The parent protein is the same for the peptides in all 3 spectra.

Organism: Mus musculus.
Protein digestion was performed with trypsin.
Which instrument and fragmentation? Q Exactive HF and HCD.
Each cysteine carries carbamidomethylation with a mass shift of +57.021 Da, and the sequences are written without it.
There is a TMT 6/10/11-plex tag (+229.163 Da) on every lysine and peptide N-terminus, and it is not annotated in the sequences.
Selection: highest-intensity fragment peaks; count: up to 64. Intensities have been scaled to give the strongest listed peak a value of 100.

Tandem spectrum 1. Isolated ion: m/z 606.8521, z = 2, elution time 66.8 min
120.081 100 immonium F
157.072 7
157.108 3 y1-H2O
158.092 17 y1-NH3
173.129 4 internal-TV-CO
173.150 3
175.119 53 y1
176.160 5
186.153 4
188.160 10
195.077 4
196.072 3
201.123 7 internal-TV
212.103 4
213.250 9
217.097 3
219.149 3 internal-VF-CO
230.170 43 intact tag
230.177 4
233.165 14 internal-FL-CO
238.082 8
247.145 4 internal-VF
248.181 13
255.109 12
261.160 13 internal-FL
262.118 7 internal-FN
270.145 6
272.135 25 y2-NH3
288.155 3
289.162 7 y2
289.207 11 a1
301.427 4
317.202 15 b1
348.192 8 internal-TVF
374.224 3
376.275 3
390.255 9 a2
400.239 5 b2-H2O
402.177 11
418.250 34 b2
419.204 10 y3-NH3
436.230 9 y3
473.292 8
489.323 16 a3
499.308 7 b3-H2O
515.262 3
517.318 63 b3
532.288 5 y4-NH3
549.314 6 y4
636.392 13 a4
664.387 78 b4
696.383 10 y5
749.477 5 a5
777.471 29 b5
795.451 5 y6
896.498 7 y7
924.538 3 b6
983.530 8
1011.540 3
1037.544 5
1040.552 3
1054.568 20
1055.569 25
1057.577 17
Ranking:
#1 STVFLFNR 0.99

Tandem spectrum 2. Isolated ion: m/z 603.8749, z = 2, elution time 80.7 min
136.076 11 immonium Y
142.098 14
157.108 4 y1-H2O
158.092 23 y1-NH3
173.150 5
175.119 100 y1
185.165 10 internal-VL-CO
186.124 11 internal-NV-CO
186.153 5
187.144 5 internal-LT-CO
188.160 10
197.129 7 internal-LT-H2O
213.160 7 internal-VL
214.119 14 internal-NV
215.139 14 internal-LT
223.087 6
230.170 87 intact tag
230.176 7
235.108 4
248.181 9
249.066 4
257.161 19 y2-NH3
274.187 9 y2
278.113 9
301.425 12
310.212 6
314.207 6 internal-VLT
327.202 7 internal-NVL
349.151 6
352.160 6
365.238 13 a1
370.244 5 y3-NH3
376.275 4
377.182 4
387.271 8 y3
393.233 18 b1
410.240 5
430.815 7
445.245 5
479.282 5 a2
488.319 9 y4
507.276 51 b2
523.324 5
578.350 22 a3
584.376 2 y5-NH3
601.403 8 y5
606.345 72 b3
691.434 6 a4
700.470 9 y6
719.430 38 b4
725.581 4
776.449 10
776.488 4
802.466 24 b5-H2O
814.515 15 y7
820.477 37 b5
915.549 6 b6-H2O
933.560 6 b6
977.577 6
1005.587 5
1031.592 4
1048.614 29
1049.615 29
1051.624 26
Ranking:
#1 YNVLTLVR 0.99

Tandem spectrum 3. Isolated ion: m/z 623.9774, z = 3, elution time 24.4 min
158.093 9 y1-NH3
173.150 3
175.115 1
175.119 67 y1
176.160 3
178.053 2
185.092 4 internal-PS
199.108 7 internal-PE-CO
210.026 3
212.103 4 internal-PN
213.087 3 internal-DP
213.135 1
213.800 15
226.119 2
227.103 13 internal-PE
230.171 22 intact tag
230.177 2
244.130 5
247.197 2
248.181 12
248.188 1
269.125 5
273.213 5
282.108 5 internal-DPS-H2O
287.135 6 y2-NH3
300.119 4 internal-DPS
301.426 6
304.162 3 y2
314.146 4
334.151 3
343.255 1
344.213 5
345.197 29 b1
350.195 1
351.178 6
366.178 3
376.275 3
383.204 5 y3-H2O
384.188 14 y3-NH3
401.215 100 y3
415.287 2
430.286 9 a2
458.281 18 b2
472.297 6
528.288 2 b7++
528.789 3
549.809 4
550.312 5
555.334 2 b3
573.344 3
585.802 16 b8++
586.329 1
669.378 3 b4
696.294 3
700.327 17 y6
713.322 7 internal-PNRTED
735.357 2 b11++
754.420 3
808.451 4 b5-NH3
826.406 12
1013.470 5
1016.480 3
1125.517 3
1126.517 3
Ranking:
#1 DLPNRTEDPSDPER 0.99

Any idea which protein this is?
Ryanodine receptor 2 (Ryr2, E9Q401).